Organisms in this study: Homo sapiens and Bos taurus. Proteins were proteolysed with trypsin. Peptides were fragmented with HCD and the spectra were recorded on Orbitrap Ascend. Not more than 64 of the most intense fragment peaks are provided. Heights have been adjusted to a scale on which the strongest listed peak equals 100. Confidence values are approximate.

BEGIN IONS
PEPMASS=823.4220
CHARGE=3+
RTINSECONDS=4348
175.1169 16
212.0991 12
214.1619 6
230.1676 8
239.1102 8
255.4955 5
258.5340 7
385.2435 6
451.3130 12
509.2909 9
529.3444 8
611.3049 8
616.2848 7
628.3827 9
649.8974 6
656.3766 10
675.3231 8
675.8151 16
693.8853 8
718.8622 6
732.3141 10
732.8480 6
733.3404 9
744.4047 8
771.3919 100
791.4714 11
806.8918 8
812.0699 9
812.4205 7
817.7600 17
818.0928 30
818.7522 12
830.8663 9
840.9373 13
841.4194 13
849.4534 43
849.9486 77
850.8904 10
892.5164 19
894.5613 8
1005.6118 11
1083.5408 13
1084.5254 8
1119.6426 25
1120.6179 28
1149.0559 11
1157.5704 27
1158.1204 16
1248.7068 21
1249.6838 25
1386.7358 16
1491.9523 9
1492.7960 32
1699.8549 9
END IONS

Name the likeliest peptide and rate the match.
[TMTpro]-GFFDPNTHENLTYVQLLR
Estimated probability: 99%

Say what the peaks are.
175.1169 → y1
529.3444 → y4
791.4714 → y6
892.5164 → y7
1005.6118 → y8
1119.6426 → y9
1248.7068 → y10
849.4534 → y14^2+
656.3766 → b3
771.3919 → b4
1083.5408 → b7
675.3231 → b9^2+
840.9373 → y14-17^2+
628.3827 → a3
817.7600 → precursor-17^3+
818.0928 → precursor-17^3+ M+1
849.9486 → y14^2+ M+1

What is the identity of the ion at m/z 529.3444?
What appears at m/z 529.3444 is y4, namely the last 4 residues (QLLR), charge 1+.

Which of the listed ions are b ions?
b3, b4, b7 and b9.